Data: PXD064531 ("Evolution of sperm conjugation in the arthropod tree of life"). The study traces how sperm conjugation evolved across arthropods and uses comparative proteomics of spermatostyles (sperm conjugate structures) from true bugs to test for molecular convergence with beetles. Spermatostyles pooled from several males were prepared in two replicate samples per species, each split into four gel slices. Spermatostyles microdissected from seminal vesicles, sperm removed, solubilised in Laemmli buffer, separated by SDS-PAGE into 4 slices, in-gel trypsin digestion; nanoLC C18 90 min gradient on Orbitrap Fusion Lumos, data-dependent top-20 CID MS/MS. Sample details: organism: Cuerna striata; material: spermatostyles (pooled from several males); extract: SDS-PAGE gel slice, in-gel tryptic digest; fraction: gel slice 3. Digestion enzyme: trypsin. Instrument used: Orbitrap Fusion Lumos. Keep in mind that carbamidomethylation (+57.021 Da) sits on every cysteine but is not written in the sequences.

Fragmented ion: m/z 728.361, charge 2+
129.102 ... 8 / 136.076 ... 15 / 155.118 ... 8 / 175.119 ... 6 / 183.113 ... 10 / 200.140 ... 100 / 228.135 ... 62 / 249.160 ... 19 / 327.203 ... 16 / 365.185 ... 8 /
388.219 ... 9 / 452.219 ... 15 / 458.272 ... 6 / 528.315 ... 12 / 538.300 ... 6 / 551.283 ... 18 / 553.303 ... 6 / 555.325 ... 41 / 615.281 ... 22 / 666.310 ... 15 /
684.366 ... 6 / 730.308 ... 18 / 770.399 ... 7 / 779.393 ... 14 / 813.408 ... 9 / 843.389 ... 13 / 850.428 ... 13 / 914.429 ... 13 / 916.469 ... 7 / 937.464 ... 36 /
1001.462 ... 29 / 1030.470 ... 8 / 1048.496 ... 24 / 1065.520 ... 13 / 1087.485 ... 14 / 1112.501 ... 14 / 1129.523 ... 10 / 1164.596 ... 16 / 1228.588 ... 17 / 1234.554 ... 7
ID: NIVQSALDYSM(ox)AK (very strong)
Calculated mass: 1454.7075 Da
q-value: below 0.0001
Neutral mass: 1454.707 Da
Residues the ladder does not order: N1-I2, M11-K13
Peak annotations: y1-H2O = 129.102, Y immonium = 136.076, a2 = 200.140, b2 = 228.135, b3 = 327.203, y3 = 365.185, y4-CH4SO = 388.219, y4 = 452.219, y5-CH4SO = 551.283, y5 = 615.281, y6-CH4SO = 666.310, y6 = 730.308, y7-CH4SO = 779.393, y7 = 843.389, y8-CH4SO = 850.428, y8 = 914.429, y9-CH4SO = 937.464, y9 = 1001.462, y10-CH4SO = 1065.520, y10-NH3 = 1112.501, y10 = 1129.523, y11-CH4SO = 1164.596, y11 = 1228.588